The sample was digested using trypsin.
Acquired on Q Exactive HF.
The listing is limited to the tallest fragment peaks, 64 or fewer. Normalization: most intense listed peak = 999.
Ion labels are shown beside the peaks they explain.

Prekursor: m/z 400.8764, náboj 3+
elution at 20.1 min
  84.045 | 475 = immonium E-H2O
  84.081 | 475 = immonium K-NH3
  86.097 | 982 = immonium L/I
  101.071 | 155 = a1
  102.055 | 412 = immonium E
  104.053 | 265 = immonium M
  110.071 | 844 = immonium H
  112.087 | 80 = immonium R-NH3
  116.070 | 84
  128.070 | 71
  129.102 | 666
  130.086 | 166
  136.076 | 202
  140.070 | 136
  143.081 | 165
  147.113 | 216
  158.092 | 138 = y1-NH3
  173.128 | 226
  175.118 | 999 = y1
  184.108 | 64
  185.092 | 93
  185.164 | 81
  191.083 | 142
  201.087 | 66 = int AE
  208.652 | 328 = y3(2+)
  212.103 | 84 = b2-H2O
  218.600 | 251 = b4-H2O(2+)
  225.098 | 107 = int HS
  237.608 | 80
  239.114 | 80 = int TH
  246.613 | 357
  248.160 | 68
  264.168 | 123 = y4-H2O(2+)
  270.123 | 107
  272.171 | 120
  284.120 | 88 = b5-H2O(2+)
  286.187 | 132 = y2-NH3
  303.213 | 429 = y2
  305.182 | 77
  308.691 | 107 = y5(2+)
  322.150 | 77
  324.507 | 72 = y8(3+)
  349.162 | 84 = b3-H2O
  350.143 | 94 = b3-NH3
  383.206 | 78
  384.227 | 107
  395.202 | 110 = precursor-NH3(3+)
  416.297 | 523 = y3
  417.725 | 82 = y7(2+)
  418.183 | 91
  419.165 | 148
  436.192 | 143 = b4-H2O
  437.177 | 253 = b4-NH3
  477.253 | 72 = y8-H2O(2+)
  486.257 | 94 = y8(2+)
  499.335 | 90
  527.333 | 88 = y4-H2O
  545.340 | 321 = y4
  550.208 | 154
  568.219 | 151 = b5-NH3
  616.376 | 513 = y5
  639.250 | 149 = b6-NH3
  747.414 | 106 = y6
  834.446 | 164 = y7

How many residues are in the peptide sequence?
The peptide has 10 residues.

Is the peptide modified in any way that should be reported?
No, there is none to report.

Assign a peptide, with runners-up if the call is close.
QTHSMAELKR (confidence 0.99)